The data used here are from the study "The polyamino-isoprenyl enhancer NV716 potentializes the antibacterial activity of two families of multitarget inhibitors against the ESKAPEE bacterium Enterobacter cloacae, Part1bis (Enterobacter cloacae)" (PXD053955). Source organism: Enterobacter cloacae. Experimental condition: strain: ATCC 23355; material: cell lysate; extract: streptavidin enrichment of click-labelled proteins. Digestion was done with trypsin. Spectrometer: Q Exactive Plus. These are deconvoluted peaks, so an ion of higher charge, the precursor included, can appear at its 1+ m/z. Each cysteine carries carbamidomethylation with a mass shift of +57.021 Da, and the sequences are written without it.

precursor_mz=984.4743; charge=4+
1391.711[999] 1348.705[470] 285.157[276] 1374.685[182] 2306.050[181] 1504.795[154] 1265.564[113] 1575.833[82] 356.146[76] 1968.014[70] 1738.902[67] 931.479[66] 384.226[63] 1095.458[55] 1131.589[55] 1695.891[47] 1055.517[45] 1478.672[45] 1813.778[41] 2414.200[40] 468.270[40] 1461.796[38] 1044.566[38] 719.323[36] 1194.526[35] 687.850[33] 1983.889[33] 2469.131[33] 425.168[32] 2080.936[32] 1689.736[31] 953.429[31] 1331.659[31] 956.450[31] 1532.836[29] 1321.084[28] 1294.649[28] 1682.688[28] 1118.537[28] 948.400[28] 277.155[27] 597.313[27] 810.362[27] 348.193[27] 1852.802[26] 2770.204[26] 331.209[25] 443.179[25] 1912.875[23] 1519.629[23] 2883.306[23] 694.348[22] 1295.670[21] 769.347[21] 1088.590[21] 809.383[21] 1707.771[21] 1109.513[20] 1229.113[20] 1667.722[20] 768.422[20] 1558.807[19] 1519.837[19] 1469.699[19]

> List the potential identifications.
NVAVFDTAFHQTM[Oxidation]PEESYLYALPYSLYK[Carbamyl]EHGVR
Estimated probability: 0.90
Close rivals: none

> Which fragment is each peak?
331.209 [y3] | 468.270 [y4] | 597.313 [y5] | 768.422 [y6] | 931.479 [y7] | 1044.566 [y8] | 1131.589 [y9] | 1294.649 [y10] | 1391.711 [y11] | 1504.795 [y12] | 1575.833 [y13] | 1738.902 [y14] | 1229.113 [y20 2+] | 285.157 [b3] | 384.226 [b4] | 1478.672 [b13] | 1374.685 [y11-NH3] | 687.850 [y11-NH3 2+] | 1558.807 [y13-NH3] | 277.155 [internal YL] | 348.193 [internal LYA] | 356.146 [internal PEE] | 443.179 [internal PEES] | 719.323 [internal PEESYL]

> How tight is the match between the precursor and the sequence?
The theoretical m/z is 984.4741, which gives an error of +0.2 ppm.